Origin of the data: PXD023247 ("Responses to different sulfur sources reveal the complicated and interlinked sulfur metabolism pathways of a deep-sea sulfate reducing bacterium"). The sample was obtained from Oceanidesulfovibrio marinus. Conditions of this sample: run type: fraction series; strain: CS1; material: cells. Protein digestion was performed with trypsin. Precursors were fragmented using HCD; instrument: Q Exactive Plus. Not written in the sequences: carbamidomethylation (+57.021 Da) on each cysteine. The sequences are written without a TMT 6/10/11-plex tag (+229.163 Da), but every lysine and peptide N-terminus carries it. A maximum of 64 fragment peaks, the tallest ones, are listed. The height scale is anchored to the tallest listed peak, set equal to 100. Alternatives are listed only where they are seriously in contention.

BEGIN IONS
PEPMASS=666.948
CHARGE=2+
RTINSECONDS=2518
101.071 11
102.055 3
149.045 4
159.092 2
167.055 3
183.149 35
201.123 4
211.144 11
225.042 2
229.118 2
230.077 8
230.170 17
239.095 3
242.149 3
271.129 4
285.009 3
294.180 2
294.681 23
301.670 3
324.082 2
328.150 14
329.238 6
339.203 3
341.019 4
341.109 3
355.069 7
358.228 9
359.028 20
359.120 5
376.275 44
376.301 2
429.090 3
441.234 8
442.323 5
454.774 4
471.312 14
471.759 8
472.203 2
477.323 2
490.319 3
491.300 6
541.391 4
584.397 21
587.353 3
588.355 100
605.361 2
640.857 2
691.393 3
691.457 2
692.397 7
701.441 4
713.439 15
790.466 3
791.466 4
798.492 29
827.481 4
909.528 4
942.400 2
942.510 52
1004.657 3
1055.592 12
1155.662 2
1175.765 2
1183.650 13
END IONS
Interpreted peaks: {"y1": 376.275, "tag ion": 230.170, "b1": 329.238, "b2": 442.323, "b3": 541.391, "y7": 1004.657, "y2": 477.323, "y4": 691.457}
Ranked matches:
1. VLVTTLTK: good, 90%
Mods: only the fixed ones
Chemical formula: C56[13C]8H115N11[15N]2O16
Explained intensity: 14%
Bonds covered: 6 of 7
Protein's organism: Oceanidesulfovibrio marinus
Measured neutral mass: 1331.881 Da
Order not shown by the fragments: T5-L6